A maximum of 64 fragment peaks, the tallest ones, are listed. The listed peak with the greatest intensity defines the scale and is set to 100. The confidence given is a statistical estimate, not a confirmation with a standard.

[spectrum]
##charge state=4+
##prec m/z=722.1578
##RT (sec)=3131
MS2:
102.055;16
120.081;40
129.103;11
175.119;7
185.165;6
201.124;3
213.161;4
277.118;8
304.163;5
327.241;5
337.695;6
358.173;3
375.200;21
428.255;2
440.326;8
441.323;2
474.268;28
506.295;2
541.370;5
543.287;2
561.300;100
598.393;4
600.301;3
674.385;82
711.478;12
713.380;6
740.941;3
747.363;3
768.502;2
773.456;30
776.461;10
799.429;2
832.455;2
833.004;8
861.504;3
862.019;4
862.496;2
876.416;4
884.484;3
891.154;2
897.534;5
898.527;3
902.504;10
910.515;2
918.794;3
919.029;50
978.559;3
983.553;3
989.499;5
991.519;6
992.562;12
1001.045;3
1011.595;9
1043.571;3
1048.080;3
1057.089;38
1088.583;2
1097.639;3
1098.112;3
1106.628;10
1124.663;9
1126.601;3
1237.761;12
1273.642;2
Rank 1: KVVITGIGENILKDALGDFEVISVAER (favoured, 75%); else KVVITGLGENILKDALGDFEVISVAER (outside chance, 25%)
Fragment matches for the leading candidate:
- 175.119: y1 +R
- 304.163: y2 +E
- 375.200: y3 +A
- 474.268: y4 +V
- 561.300: y5 +S
- 674.385: y6 +I
- 337.695: y6++
- 773.456: y7 +V
- 902.504: y8 +E
- 327.241: b3 +KVV
- 440.326: b4 +I
- 541.370: b5 +T
- 598.393: b6 +G
- 711.478: b7 +I
- 768.502: b8 +G
- 897.534: b9 +E
- 1011.595: b10 +N
- 506.295: b10++
- 1124.663: b11 +I
- 1237.761: b12 +L
- 740.941: b14++ +KD
- 776.461: b15++ +A
- 833.004: b16++ +L
- 861.504: b17++ +G
- 919.029: b18++ +D
- 992.562: b19++ +F
- 1057.089: b20++ +E
- 1106.628: b21++ +V
- 358.173: y3-NH3
- 543.287: y5-H2O
- 884.484: y8-H2O
- 910.515: b18-NH3++
- 983.553: b19-H2O++
- 1048.080: b20-H2O++
- 1098.112: b21-NH3++
- 185.165: VI-CO internal
- 201.124: IS internal
- 213.161: VI internal
- 277.118: FE internal
- 428.255: LKDA internal
- 102.055: Imm-E
- 120.081: Imm-F

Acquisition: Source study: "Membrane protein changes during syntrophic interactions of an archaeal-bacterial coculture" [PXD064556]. The study's record names Nitratidesulfovibrio vulgaris str. Hildenborough and Methanococcus maripaludis S2. The sample: treatment: monoculture; material: whole cells; medium: CCMA medium, anaerobic, 37 °C; time: stationary phase. Proteolysis: trypsin. Spectra from Orbitrap Exploris 480, fragmentation method HCD.